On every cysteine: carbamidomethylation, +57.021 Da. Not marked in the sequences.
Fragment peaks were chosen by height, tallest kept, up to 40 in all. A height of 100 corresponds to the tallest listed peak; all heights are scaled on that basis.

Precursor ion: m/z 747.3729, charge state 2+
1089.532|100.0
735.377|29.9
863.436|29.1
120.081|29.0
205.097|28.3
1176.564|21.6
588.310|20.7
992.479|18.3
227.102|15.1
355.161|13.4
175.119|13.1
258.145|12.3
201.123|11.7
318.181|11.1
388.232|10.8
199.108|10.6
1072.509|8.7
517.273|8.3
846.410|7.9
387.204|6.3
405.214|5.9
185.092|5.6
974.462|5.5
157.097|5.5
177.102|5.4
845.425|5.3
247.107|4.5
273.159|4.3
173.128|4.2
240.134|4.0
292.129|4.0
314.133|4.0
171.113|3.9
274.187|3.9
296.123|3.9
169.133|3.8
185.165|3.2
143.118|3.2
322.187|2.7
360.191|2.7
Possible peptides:
1. FGLSPEQFAENVR (99%)
Modified residues: none | Chemical formula: C67H100N18O21 | Monoisotopic mass: 1492.7310 Da | Mass error: +0.1 ppm | Bond coverage: 11 of 12 | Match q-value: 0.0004 | Observed mass: 1492.731 Da | Order not shown by the fragments: F1-G2
Peak annotations: 175.119: y1, 274.187: y2, 388.232: y3, 517.273: y4, 588.310: y5, 735.377: y6, 863.436: y7, 992.479: y8, 1089.532: y9, 1176.564: y10, 205.097: b2, 318.181: b3, 405.214: b4, 845.425: y7-H2O, 846.410: y7-NH3, 974.462: y8-H2O, 1072.509: y9-NH3, 387.204: b4-H2O, 177.102: a2, 143.118: int. GL-CO, 157.097: int. SP-CO, 171.113: int. GL, 173.128: int. LS-CO, 185.092: int. SP, 199.108: int. PE-CO, 201.123: int. LS, 227.102: int. PE, 240.134: int. GLS-H2O, 258.145: int. GLS, 296.123: int. SPE-H2O, 314.133: int. SPE, 355.161: int. PEQ, 120.081: F immonium

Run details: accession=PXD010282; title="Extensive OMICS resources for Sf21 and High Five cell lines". Species in the dataset: Spodoptera frugiperda and Trichoplusia ni. Sample conditions: strain: Sf21; material: cells; extract: tryptic peptides, high pH reversed-phase prefractionated; method: MaxQuant Andromeda peak list, HCD FTMS. The digestion used trypsin. The peak lists were processed by MaxQuant, which moves fragments of known charge to their 1+ m/z.